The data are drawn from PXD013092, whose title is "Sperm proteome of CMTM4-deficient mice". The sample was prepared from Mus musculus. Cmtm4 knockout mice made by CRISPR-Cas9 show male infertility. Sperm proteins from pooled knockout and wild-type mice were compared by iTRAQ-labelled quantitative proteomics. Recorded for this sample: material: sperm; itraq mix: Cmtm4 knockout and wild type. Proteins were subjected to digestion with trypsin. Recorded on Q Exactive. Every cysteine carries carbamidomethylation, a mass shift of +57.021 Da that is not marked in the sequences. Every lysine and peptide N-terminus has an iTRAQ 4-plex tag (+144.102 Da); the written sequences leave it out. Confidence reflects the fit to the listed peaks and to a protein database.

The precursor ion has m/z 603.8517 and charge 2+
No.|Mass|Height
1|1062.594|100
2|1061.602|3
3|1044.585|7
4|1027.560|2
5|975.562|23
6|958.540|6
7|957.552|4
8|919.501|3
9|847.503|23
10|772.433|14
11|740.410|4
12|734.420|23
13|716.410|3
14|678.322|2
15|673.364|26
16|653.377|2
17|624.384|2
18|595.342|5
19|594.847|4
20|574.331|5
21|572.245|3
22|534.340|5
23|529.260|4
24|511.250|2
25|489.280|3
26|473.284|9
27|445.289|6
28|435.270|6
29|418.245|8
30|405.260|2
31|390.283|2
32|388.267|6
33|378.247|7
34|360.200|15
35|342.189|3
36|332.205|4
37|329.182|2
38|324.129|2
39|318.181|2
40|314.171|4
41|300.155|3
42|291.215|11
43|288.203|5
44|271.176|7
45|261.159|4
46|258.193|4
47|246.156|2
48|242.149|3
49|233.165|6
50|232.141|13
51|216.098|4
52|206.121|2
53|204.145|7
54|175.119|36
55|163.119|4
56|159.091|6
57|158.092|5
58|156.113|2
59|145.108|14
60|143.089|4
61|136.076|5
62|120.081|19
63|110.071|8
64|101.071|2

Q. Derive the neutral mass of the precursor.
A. M = (m/z − 1.00728) × 2 = 1205.689 Da.

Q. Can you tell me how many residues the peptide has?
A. Residues: 9.

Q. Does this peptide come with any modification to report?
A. No, none to report.

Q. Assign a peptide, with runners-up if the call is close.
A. {"SQLEAVFLR": 0.99}

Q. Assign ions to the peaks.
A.
| m/z | ion |
|---|---|
| 101.071 | Imm-Q |
| 120.081 | Imm-F |
| 145.108 | whole tag |
| 158.092 | y1-NH3+ |
| 175.119 | y1+ |
| 204.145 | a1+ |
| 232.141 | b1+ |
| 233.165 | internal FL-CO |
| 242.149 | internal QL |
| 261.159 | internal FL |
| 271.176 | y2-NH3+ |
| 288.203 | y2+ |
| 300.155 | internal EAV |
| 314.171 | internal LEA |
| 318.181 | internal AVF |
| 332.205 | a2+ |
| 342.189 | b2-H2O+ |
| 360.200 | b2+ |
| 418.245 | y3-NH3+ |
| 435.270 | y3+ |
| 445.289 | a3+ |
| 473.284 | b3+ |
| 534.340 | y4+ |
| 594.847 | precursor-H2O++ |
| 595.342 | precursor-NH3++ |
| 673.364 | b5+ |
| 716.410 | y6-H2O+ |
| 734.420 | y6+ |
| 772.433 | b6+ |
| 847.503 | y7+ |
| 919.501 | b7+ |
| 957.552 | y8-H2O+ |
| 958.540 | y8-NH3+ |
| 975.562 | y8+ |